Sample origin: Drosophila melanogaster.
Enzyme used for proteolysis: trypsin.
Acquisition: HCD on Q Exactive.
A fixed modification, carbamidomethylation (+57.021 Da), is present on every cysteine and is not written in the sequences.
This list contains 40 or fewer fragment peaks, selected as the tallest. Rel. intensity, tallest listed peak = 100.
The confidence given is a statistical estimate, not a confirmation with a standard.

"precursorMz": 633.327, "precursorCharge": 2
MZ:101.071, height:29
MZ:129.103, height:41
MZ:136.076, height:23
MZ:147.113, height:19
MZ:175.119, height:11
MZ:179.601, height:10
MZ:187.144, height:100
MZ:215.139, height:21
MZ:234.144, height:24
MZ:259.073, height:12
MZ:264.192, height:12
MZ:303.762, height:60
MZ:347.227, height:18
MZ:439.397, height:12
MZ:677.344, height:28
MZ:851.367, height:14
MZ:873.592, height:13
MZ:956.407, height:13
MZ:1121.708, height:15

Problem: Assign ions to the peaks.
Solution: imm(Q) 101.071, y1-H2O 129.103, y1 147.113, a2 187.144, b2 215.139, y2 234.144, y3 347.227, y6 677.344

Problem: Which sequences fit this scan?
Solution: TIQM(ox)VTNDLSK
How sure: almost certain
Alternative assignments: none found

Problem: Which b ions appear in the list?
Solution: b2.

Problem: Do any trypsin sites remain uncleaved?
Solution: None.